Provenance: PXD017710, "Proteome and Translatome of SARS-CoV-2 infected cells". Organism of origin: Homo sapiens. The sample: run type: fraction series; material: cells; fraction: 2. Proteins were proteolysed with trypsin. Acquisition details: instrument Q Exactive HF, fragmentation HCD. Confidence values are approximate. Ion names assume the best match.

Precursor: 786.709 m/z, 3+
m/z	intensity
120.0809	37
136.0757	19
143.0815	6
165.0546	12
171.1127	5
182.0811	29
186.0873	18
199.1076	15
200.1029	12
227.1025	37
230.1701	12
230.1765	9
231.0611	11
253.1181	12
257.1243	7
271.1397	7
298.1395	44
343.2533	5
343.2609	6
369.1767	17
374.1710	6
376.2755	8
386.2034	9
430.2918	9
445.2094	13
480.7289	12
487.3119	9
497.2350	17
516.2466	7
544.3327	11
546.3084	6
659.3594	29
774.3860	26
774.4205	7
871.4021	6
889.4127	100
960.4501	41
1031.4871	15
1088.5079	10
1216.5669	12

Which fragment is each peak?
y1 = 182.0811, y2 = 253.1181, b1 = 343.2533, b2 = 430.2918, b3 = 487.3119, b4 = 544.3327, b5 = 659.3594, b6 = 774.3860, b7 = 889.4127, b8 = 960.4501, b9 = 1031.4871, b10 = 1088.5079, b11 = 1216.5669, b7-H2O = 871.4021, AA internal = 143.0815, VA internal = 171.1127, GQ internal = 186.0873, PE-CO internal = 199.1076, AQ internal = 200.1029, PE internal = 227.1025, DD internal = 231.0611, AGQ internal = 257.1243, AAQ internal = 271.1397, PEA internal = 298.1395, PEAA internal = 369.1767, FPE internal = 374.1710, FPEA internal = 445.2094, PEAAQ internal = 497.2350, imm F = 120.0809, imm Y = 136.0757, intact tag = 230.1701

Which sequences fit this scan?
(tmt)-LSGGDDDAAGQFFPEAAQVAY (0.99)

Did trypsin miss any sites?
No, none.

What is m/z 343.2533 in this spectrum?
Identity of m/z 343.2533: b1 - the first residue (L), charge 1+.

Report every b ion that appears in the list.
b1, b2, b3, b4, b5, b6, b7, b8, b9, b10 and b11.